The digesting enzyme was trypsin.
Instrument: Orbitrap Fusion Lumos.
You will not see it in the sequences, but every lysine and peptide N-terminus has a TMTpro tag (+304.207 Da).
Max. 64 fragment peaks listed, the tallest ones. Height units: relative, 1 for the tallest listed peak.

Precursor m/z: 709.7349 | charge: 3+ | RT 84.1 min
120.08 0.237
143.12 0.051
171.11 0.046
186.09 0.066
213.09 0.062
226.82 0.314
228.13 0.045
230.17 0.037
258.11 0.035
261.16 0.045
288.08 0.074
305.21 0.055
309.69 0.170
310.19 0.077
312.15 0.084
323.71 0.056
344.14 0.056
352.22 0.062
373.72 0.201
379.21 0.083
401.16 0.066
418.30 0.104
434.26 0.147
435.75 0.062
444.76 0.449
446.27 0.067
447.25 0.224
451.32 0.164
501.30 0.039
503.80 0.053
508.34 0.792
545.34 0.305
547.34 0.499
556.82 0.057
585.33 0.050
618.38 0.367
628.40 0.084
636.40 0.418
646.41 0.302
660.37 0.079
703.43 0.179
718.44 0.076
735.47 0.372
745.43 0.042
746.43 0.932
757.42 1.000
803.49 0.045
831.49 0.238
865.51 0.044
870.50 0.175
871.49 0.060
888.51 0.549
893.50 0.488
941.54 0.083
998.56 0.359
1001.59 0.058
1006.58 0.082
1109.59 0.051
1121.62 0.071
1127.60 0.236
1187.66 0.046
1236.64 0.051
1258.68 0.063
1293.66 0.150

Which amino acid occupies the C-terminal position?
That is lysine (K).

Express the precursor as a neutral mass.
First m/z − 1.00728, then × 3: 2126.183 Da.

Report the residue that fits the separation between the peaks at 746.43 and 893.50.
Measured gap 147.07 versus residue mass 147.07: a match to phenylalanine (F).

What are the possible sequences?
ELAQFLDN(+0.98)GVVQGK
Reliability: fairly confident

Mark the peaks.
- imm. F, 120.08
- int. QG, 186.09
- int. VQ, 228.13
- int. FL, 261.16
- int. DN(+0.98)G, 288.08
- whole tag, 305.21
- y3-NH3²⁺, 310.19
- int. LDN(+0.98), 344.14
- int. LDN(+0.98)G, 401.16
- b1, 434.26
- y1, 451.32
- y7²⁺, 503.80
- y2, 508.34
- b2, 547.34
- b3, 618.38
- y3, 636.40
- y4-NH3, 718.44
- y4, 735.47
- b4, 746.43
- a5, 865.51
- b5, 893.50
- b6, 1006.58
- b7, 1121.62
- b8, 1236.64
- b9, 1293.66